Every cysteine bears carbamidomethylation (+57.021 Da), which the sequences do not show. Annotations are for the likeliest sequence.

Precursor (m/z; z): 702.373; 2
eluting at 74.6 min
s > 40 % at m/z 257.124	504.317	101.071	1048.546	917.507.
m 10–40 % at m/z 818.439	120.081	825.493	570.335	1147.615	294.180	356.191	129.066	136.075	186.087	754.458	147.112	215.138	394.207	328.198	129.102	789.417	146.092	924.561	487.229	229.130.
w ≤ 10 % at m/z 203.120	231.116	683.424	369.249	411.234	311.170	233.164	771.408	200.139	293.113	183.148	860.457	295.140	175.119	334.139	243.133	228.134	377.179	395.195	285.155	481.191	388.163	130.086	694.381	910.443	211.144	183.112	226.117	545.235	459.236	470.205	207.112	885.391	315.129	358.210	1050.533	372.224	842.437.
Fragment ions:
ion	m/z
y1 +K	147.112
y2 +F	294.180
y4 +PI	504.317
y7 +DAQ	818.439
y8 +V	917.507
y9 +M	1048.546
y10 +V	1147.615
b2 +AG	129.066
b3 +Q	257.124
b4 +V	356.191
b5 +M	487.229
y1-18	129.102
y1-17	130.086
b5-17	470.205
a2	101.071
a3	229.130
a4	328.198
a5	459.236
int(PI-28)	183.148
int(GQ)	186.087
int(QV-28)	200.139
int(VM-28)	203.120
int(PI)	211.144
int(QP)	226.117
int(QV)	228.134
int(VM)	231.116
int(GQV)	285.155
int(DAQ)	315.129
int(PIF)	358.210
immonium F	120.081
Assignment: AGQVMVDAQPIFK
Reliability: 99%
Modified residues: none
Cleavages seen: 8 of 12
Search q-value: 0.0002
Neutral mass: 1402.731 Da
Order taken from the database: A1-G2, D7-Q9, P10-I11

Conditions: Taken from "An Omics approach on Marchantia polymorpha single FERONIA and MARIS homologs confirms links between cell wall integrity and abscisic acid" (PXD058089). Source species: Marchantia polymorpha. Experimental condition: run type: fraction series; material: thallus with rhizoids; pooled conditions: Tak-1, Tak-2, Mpfer-1, Mpmri-1; extract: strong cation exchange fractionation; fraction: SCX fraction 6. Protease: trypsin. For these measurements the instrument was Q Exactive Plus and fragmentation was done by HCD.